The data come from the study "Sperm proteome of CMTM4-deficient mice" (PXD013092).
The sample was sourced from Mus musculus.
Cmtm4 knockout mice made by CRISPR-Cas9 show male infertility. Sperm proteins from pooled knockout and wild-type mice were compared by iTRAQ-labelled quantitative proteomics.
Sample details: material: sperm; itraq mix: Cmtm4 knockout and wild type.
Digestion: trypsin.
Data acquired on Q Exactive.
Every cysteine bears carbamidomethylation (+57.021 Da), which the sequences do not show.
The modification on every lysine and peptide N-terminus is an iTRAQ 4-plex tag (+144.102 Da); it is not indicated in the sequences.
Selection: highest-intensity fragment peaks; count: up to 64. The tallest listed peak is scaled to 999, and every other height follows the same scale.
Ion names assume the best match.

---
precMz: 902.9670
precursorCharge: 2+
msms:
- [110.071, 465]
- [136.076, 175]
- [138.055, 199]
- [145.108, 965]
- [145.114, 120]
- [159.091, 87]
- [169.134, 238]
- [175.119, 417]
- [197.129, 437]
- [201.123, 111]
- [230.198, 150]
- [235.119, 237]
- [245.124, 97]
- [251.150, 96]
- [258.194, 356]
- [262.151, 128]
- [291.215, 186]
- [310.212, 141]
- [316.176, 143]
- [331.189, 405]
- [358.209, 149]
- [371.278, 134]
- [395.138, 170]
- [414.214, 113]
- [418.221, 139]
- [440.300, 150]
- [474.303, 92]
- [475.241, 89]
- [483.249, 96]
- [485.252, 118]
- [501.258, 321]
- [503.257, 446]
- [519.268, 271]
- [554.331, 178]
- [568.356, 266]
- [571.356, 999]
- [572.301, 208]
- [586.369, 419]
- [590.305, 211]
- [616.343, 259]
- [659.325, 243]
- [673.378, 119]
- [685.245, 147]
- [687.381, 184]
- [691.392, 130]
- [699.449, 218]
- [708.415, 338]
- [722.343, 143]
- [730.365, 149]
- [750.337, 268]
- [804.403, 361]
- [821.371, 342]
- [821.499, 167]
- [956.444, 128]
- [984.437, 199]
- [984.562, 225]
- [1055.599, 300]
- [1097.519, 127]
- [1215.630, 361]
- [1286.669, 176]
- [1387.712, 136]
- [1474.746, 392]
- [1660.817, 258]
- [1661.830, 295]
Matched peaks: y5 at 571.356, cleaved tag at 145.108, Imm-H at 110.071, internal PV at 197.129, y1 at 175.119, b1 at 331.189, y13 at 1474.746, y10 at 1215.630, b6 at 821.371, y6 at 708.415, b3-H2O at 501.258, y9 at 1055.599, b3 at 519.268, b5 at 750.337, internal PV-CO at 169.134, internal HP at 235.119, y8 at 984.562, b4 at 590.305, b7 at 984.437, y5-NH3 at 554.331, y11 at 1286.669, Imm-Y at 136.076, internal CAY at 395.138, y7 at 821.499, y3-NH3 at 358.209, a5 at 722.343, internal PVL at 310.212, b2 at 418.221, y12 at 1387.712, y6-NH3 at 691.392, a7 at 956.444, y2 at 262.151, b8 at 1097.519, internal AYLH at 485.252, internal YLH at 414.214, internal LS at 201.123, y2-NH3 at 245.124, internal LH at 251.150, y4 at 474.303, Imm-W at 159.091
Hits:
* WSTACAYLHPVLSR (prob. 99%)
Modified residues: only the fixed ones
Chemical formula: C79[13C]3H125N22[15N]O21S
Monoisotopic mass: 1803.9212 Da
Precursor error: -1.0 ppm
Bonds covered: 12 of 13
Taxon: Mus musculus
Measured neutral mass: 1803.919 Da
Residues whose order the peaks leave open: V11-L12